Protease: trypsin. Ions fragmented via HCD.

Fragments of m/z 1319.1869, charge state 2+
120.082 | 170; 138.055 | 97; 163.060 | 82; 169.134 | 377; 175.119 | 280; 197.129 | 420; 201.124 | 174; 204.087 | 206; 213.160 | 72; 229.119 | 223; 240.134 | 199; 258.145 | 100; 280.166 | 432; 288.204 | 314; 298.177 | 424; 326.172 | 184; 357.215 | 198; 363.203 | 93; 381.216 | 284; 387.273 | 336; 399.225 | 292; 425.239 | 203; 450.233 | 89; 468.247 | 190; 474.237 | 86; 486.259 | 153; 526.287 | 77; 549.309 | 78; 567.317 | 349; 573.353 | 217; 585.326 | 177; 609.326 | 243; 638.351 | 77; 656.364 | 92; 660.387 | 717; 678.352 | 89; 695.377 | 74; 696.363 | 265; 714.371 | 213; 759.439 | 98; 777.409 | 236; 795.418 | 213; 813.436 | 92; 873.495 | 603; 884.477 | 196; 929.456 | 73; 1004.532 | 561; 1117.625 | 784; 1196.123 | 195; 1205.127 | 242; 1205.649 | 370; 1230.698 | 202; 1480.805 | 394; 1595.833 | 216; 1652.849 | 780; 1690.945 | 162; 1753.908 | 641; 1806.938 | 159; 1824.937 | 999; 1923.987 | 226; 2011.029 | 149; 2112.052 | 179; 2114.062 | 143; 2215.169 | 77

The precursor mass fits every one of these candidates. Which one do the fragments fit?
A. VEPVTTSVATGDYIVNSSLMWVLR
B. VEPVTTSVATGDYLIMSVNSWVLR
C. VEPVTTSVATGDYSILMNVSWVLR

C fits best.

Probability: 99%
Marked peaks: 1824.937 is y16, 1117.625 is y9, 1652.849 is y14, 660.387 is y5, 1753.908 is y15, 873.495 is y7, 1004.532 is y8, 298.177 is a3, 197.129 is int(PV), 1480.805 is y12, 169.134 is int(PV-28), 387.273 is y3, 288.204 is y2, 399.225 is int(PVTT), 175.119 is y1, 696.363 is b7-18, 609.326 is b6-18, 1205.127 is y22^2, 1923.987 is y17, 229.119 is b2, 573.353 is y4, 1595.833 is y13, 714.371 is b7, 795.418 is b8-18, 425.239 is b4, 1230.698 is y10, 240.134 is int(SVA-18), 884.477 is b9, 1196.123 is y22-18^2, 326.172 is b3, 2112.052 is y19, 585.326 is int(PVTTSV), 201.124 is a2, 1806.938 is y16-18, 486.259 is int(PVTTS), 2011.029 is y18, 258.145 is int(SVA), 759.439 is y6, 813.436 is b8, 526.287 is b5, 213.160 is int(VL)